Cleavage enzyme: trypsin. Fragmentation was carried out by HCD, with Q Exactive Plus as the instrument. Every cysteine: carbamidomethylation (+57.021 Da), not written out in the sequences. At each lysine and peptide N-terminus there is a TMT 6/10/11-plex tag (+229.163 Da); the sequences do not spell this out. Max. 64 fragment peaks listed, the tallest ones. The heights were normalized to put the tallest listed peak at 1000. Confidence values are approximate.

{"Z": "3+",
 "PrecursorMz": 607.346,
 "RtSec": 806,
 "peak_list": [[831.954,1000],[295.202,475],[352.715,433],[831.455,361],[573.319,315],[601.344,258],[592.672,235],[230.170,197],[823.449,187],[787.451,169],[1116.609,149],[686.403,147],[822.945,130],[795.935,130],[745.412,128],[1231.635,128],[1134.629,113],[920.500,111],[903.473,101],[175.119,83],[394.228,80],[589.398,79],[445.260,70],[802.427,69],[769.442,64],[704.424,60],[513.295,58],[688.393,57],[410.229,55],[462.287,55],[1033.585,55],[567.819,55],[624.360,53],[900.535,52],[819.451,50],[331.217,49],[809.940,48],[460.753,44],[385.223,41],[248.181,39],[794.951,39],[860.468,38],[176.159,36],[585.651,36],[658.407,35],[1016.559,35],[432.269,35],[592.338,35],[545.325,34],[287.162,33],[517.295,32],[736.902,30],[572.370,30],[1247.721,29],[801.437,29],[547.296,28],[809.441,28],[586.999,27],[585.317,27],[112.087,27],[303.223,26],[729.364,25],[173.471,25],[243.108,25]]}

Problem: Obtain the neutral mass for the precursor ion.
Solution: Evaluating 3 × (m/z − 1.00728) gives 1819.016 Da.

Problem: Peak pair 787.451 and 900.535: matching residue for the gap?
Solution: Here the gap is 113.084, a match for leucine or isoleucine (L/I) with its residue mass of 113.084.

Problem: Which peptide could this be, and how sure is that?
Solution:
  TNQITITN(deam)DKGR (0.99)

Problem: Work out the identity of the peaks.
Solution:
175.119  y(1)
589.398  y(3)
295.202  y(3)(2+)
704.424  y(4)
352.715  y(4)(2+)
819.451  y(5)
410.229  y(5)(2+)
920.500  y(6)
460.753  y(6)(2+)
1033.585  y(7)
517.295  y(7)(2+)
1134.629  y(8)
567.819  y(8)(2+)
1247.721  y(9)
624.360  y(9)(2+)
688.393  y(10)(2+)
745.412  y(11)(2+)
331.217  b(1)
445.260  b(2)
573.319  b(3)
686.403  b(4)
787.451  b(5)
900.535  b(6)
1116.609  b(8)
1231.635  b(9)
794.951  b(10)(2+)
572.370  y(3)-NH3
801.437  y(5)-H2O
802.427  y(5)-NH3
903.473  y(6)-NH3
1016.559  y(7)-NH3
736.902  y(11)-NH3(2+)
769.442  b(5)-H2O
303.223  a(1)
545.325  a(3)
658.407  a(4)
601.344  precursor-H2O(3+)
243.108  int NQ
112.087  immonium R-NH3
230.170  intact tag

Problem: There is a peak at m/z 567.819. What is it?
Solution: m/z 567.819, ion y(8)(2+), the last 8 residues (TITNDKGR), charge 2+.

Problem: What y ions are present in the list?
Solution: y1, y3, y4, y5, y6, y7, y8, y9, y10 and y11.

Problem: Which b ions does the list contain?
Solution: b1, b2, b3, b4, b5, b6, b8, b9 and b10.